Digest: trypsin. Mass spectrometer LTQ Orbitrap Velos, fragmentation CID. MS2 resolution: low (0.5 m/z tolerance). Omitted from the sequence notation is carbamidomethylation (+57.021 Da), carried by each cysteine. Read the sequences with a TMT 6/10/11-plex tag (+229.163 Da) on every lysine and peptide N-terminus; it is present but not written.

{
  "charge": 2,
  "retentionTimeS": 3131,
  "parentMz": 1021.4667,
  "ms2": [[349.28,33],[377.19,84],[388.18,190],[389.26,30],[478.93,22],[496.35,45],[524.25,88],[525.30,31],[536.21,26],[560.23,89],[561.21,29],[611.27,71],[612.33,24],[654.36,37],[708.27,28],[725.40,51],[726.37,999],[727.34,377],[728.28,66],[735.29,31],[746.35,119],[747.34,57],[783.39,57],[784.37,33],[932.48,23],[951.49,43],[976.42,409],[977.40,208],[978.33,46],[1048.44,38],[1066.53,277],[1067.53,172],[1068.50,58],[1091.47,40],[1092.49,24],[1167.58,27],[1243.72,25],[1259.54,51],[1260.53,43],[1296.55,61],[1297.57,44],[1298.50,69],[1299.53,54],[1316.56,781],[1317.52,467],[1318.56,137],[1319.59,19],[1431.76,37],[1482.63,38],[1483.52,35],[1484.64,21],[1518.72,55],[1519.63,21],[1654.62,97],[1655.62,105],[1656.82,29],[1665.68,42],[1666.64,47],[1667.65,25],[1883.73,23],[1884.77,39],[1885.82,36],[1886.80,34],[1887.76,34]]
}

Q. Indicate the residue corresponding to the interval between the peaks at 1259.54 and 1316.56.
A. The step is 57.02; glycine (G) has residue mass 57.02 and matches it.

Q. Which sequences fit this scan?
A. FFSDGPADTEGEGDAAAR
Conf.: firm
Could also be: none in contention

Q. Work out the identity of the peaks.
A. 349.28 [a_1]; 377.19 [b_1]; 388.18 [y_4]; 389.26 [y_4 13C]; 496.35 [a_2]; 524.25 [b_2]; 525.30 [b_2 13C]; 560.23 [y_6]; 561.21 [y_6 13C]; 611.27 [b_3]; 612.33 [b_3 13C]; 708.27 [b_4-H2O]; 726.37 [b_4]; 727.34 [b_4 13C]; 746.35 [y_8]; 747.34 [y_8 13C]; 783.39 [b_5]; 784.37 [b_5 13C]; 951.49 [b_7]; 976.42 [y_10]; 977.40 [y_10 13C]; 1048.44 [b_8-H2O]; 1066.53 [b_8]; 1067.53 [b_8 13C]; 1091.47 [y_11]; 1092.49 [y_11 13C]; 1167.58 [b_9]; 1259.54 [y_13]; 1260.53 [y_13 13C]; 1296.55 [b_10]; 1297.57 [b_10 13C]; 1298.50 [y_14-H2O]; 1316.56 [y_14]; 1317.52 [y_14 13C]; 1482.63 [b_12]; 1483.52 [b_12 13C]; 1518.72 [y_16]; 1519.63 [y_16 13C]; 1654.62 [b_14]; 1655.62 [b_14 13C]; 1665.68 [y_17]; 1666.64 [y_17 13C]

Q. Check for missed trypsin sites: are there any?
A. None were missed.

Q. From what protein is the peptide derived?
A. Dynein regulatory complex protein 1 (PECAL_5P11490, A0A8J2X138), residues 516 to 533.

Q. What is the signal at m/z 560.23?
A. m/z 560.23 represents y_6, namely the last 6 residues (GDAAAR), charge 1+.

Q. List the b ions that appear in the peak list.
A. b1, b2, b3, b4, b5, b7, b8, b9, b10, b12 and b14.